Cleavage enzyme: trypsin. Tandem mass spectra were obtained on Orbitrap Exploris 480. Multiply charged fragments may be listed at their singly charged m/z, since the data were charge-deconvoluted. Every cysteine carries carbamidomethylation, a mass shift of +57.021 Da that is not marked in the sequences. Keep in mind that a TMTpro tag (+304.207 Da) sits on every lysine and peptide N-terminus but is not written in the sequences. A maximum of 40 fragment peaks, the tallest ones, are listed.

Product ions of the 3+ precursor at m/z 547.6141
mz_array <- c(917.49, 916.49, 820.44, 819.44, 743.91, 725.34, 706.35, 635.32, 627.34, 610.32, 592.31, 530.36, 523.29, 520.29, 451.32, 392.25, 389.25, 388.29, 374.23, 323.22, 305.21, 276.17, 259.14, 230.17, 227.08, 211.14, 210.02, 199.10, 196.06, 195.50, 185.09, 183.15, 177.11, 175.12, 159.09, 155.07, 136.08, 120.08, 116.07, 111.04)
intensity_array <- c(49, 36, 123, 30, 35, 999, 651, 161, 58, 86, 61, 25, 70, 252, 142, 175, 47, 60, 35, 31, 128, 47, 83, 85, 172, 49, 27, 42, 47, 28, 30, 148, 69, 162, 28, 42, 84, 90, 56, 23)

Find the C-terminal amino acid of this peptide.
Arginine, written R.

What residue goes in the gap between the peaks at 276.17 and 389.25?
The spacing of 113.08 matches leucine or isoleucine (L/I), whose residue mass is 113.08.

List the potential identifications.
#1 SMSDPIADMLTR | 0.99

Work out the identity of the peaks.
175.12 is y1; 276.17 is y2; 389.25 is y3; 520.29 is y4; 635.32 is y5; 706.35 is y6; 819.44 is y7; 916.49 is y8; 392.25 is b1; 523.29 is b2; 610.32 is b3; 725.34 is b4; 259.14 is y2-NH3; 592.31 is b3-H2O; 183.15 is int(PI-CO); 211.14 is int(PI); 305.21 is intact tag

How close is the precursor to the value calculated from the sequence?
That is an error of -1.8 ppm, since the calculated m/z is 547.6151.

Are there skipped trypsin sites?
Zero.

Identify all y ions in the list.
y1, y2, y3, y4, y5, y6, y7 and y8.